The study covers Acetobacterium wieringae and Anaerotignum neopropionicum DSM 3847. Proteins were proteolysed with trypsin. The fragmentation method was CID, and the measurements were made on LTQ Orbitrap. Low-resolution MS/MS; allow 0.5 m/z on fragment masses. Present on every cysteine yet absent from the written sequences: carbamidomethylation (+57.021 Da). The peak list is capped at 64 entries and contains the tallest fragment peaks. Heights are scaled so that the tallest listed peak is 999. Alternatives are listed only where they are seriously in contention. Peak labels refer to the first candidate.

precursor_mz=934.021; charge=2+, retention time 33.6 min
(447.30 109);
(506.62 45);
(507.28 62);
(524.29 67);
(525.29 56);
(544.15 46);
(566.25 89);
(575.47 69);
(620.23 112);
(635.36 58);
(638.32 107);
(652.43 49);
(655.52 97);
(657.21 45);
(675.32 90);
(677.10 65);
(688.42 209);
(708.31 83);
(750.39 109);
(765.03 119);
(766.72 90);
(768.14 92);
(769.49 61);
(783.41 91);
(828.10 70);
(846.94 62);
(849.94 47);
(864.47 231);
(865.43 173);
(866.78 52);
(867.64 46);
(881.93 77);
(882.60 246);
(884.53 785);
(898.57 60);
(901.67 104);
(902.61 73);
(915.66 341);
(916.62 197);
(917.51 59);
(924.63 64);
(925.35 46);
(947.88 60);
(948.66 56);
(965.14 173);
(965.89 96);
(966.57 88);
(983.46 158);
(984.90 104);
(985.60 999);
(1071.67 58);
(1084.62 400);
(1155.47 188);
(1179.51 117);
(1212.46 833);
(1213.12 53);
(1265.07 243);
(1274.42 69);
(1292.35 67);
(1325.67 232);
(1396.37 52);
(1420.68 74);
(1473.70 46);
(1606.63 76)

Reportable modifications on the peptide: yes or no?
No, nothing to report.

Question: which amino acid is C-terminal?
K (lysine).

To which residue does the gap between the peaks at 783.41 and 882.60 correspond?
A difference of 99.19 is observed; it matches valine (V), residue mass 99.07.

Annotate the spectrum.
447.30 is y4, 524.29 is b6-H2O, 575.47 is y5, 638.32 is b7-NH3, 655.52 is b7, 688.42 is y6, 769.49 is y7-H2O, 783.41 is b9, 828.10 is y17++, 864.47 is b10-H2O, 882.60 is b10, 884.53 is y8, 966.57 is b11-NH3, 983.46 is b11, 985.60 is y9, 1084.62 is y10, 1155.47 is y11, 1179.51 is b13, 1212.46 is y12, 1325.67 is y13, 1420.68 is b15

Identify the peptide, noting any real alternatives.
VLSNGALGAVTPVLQADNK [99%]

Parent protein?
Clostridial hydrophobic W (FXB42_07820, A0A5D0WNU2, Acetobacterium wieringae), residues 289 to 307.